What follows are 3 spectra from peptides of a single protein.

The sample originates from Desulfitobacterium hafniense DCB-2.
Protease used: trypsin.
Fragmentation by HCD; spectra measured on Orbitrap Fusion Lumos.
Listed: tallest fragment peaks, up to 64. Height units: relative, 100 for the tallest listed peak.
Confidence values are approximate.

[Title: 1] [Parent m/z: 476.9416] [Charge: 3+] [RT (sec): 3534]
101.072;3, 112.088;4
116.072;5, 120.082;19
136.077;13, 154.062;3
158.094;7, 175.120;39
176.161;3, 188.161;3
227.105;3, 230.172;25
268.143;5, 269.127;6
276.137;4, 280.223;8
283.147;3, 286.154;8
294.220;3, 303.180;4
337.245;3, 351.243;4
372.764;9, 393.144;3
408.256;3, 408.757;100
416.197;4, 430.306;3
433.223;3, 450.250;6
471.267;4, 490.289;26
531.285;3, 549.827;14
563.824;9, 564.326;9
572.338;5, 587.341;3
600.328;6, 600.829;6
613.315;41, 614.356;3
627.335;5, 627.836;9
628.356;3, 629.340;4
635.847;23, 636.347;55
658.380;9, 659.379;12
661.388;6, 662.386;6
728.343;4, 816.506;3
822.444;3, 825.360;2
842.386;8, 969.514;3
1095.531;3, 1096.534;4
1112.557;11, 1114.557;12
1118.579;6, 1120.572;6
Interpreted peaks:
y1 +R 175.120
y2 +Q 303.180
y3 +F 450.250
y4 +Y 613.315
y5 +D 728.343
y6 +N 842.386
b1^2+ +(+229.16)-K(+229.16) 294.220
b2^2+ +N 351.243
b3 +D 816.506
b3^2+ 408.757
b4^2+ +Y 490.289
b5^2+ +F 563.824
y1-NH3 158.094
y2-NH3 286.154
y3-NH3 433.223
y6-NH3 825.360
prec-NH3^3+ 471.267
int. FQ 276.137
int. NDY 393.144
imm(Q) 101.072
imm(R-NH3) 112.088
imm(F) 120.082
imm(Y) 136.077
whole tag 230.172
b5^2+ iso1 564.326
Suggested sequence: (+229.16)-K(+229.16)NDYFQR
How sure: 0.99

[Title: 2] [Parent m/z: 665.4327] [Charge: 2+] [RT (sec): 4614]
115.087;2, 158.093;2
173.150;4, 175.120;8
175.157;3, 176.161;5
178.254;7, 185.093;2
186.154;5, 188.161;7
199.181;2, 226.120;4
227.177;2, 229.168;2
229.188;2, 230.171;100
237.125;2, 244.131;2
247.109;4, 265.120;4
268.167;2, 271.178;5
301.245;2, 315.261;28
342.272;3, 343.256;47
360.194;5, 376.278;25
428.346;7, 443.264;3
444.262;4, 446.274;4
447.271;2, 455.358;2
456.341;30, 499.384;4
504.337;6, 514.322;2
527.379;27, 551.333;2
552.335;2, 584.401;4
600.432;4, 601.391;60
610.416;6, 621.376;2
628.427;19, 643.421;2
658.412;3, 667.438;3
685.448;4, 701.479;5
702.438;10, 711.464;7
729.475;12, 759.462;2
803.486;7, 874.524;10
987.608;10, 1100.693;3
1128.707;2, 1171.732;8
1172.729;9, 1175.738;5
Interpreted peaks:
y1 +K(+229.16) 376.278
y2 +Q 504.337
y3 +P 601.391
y4 +T 702.438
y5 +T 803.486
y6 +A 874.524
y7 +L 987.608
b1 +(+229.16)-L 343.256
b2 +L 456.341
b3 +A 527.379
b4 +T 628.427
b5 +T 729.475
b4-H2O 610.416
b5-H2O 711.464
a1 315.261
a2 428.346
a3 499.384
a4 600.432
a5 701.479
int. PQ 226.120
whole tag 230.171
Suggested sequence: (+229.16)-LLATTPQK(+229.16)
How sure: 0.99

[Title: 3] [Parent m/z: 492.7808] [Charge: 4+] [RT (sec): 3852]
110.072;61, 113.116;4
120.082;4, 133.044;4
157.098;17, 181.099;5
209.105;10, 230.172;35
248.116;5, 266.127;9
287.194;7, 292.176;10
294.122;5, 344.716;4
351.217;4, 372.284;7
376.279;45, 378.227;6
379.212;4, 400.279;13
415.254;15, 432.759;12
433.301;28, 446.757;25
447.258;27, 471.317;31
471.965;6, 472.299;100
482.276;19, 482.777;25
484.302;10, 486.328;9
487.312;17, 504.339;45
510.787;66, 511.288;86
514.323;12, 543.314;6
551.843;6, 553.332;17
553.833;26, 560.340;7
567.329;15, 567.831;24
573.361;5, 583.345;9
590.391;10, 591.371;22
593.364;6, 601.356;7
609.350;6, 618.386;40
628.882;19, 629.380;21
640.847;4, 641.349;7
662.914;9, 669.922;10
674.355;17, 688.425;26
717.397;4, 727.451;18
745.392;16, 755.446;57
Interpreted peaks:
y1 +K(+229.16) 376.279
y2 +Q 504.339
y3 +S 591.371
y4 +P 688.425
y4^2+ 344.716
b1 +(+229.16)-G 287.194
b2 +I 400.279
b3 +A 471.317
b4 +F 618.386
b5 +H 755.446
b5^2+ 378.227
b6^2+ +H 446.757
b7^2+ +A 482.276
b8^2+ +G 510.787
b9^2+ +L 567.329
b10^2+ +M(+15.99) 640.847
y2-H2O 486.328
y2-NH3 487.312
y3-H2O 573.361
a2 372.284
a4 590.391
a5 727.451
int. HA 209.105
int. HAG 266.127
int. HAGL 379.212
imm(H) 110.072
imm(F) 120.082
whole tag 230.172
b6^2+ iso1 447.258
Suggested sequence: (+229.16)-GIAFHHAGLM(+15.99)PSQK(+229.16)
How sure: 0.99

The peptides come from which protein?
DEAD/DEAH box helicase domain protein (Dhaf_3073, B8G035).

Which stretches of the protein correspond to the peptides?
GIAFHHAGLMPSQK (316-329), LLATTPQK (539-546), KNDYFQR (654-660).

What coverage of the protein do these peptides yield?
The peptides include 29 of the 762 residues of the protein (4%).